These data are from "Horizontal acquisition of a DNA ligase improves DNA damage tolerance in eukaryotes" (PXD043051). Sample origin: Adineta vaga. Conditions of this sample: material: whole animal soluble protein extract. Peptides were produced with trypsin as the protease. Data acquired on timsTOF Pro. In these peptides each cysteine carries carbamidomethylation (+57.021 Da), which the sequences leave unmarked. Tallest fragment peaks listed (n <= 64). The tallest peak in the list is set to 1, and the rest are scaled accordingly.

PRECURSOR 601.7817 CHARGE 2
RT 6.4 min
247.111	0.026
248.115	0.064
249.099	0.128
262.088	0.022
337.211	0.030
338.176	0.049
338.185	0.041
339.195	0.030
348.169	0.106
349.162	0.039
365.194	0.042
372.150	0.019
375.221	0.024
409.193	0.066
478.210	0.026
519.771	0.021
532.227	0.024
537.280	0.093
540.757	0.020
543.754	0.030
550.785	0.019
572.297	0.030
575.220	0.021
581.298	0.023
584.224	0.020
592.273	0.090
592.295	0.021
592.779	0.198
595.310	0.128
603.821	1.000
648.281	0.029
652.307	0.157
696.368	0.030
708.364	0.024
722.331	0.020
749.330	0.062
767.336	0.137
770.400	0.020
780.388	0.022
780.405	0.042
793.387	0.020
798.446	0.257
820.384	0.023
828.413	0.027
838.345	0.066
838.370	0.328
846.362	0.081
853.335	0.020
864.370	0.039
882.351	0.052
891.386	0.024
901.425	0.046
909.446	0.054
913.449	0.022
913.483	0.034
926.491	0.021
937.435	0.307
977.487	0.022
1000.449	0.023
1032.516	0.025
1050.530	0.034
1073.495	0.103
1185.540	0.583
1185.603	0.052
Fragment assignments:
537.280,y4
652.307,y5 +D
767.336,y6 +D
838.370,y7 +A
937.435,y8 +V
365.194,b3 +QHV
749.330,y6-H2O
248.115,b2-H2O
249.099,b2-NH3
348.169,b3-NH3
648.281,b6-H2O
592.779,prec-H2O 2+
Sequences that fit:
1) QHVADDYAQR | 99%
Mods: none | Elemental formula: C50H75N17O18 | Monoisotopic mass: 1201.5476 Da | Precursor error: +1.0 ppm | Intensity explained: 31% | Backbone bonds with an ion: 5 of 9 | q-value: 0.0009 | Measured neutral mass: 1201.549 Da | Order taken from the database: Q1-H2, Y7-R10